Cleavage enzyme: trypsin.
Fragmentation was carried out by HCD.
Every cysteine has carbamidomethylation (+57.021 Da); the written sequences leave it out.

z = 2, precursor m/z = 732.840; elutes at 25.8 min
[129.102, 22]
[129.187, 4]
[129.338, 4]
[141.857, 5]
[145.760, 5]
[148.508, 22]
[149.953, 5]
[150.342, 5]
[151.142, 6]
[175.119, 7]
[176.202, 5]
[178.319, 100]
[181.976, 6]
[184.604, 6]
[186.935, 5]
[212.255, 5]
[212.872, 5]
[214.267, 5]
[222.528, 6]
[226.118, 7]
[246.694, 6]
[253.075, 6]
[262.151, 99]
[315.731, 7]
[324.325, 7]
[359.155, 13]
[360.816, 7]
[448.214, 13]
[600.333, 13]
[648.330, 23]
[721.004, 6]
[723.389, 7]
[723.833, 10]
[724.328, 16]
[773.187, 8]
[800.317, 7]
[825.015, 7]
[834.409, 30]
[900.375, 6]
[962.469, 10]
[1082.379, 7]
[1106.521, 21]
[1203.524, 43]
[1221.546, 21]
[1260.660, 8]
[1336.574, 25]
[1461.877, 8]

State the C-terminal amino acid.
It is arginine (R).

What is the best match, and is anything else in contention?
KDDGSQWTVADSR
Posterior probability: 0.99

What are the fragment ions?
y1 +R (175.119), y2 +S (262.151), y4 +AD (448.214), y6 +TV (648.330), y7 +W (834.409), y8 +Q (962.469), y10 +GS (1106.521), y11 +D (1221.546), y12 +D (1336.574), b3 +KDD (359.155), b11 (1203.524), b2-18 (226.118), b7-17 (800.317), b8-18 (900.375), prec-18^2+ (723.833), prec-17^2+ (724.328)